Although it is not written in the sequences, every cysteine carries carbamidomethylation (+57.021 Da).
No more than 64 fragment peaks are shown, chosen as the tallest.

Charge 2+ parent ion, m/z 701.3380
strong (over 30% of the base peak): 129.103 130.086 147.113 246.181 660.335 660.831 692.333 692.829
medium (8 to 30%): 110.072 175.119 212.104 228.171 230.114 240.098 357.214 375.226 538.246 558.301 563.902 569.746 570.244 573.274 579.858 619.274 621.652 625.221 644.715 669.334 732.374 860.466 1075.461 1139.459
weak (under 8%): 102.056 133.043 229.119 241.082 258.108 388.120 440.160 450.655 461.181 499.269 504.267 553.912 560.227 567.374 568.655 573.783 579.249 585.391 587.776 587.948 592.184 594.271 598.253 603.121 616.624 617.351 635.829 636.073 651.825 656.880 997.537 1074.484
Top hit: QEM(ox)HKDLEEVK, 0.99
Modifications: oxidation on M3; Molecular formula: C58H96N16O22S; Theoretical neutral mass: 1400.6606 Da; Precursor mass error: +0.6 ppm; Intensity explained: 59%; Cleavages seen: 9 of 10; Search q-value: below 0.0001; From protein: Apolipoprotein A-I (APOA1, P15497); Position in protein: 107-117; Organism: Bos taurus; Residues the ladder does not order: Q1-E2
Fragment annotation: E immonium 102.056, H immonium 110.072, y1-H2O 129.103, y1-NH3 130.086, y1 147.113, y2-H2O 228.171, internal DL 229.119, a2 230.114, b2-H2O 240.098, b2-NH3 241.082, y2 246.181, b2 258.108, y3-H2O 357.214, y3 375.226, b3-NH3 388.120, y8²⁺ 499.269, y4 504.267, b9-H2O²⁺ 569.746, b9-NH3²⁺ 570.244, y5 617.351, b10-H2O²⁺ 619.274, p-H2O²⁺ 692.333, p-NH3²⁺ 692.829, y6 732.374, y7 860.466, y8 997.537, b9-NH3 1139.459

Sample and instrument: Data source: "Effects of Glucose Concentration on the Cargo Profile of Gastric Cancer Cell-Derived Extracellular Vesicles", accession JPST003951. The sample originates from Mus musculus. Experimental condition: strain: GAN-KP gastric cancer cells; material: extracellular vesicles from conditioned medium. Digested with trypsin. Instrument used: Q Exactive.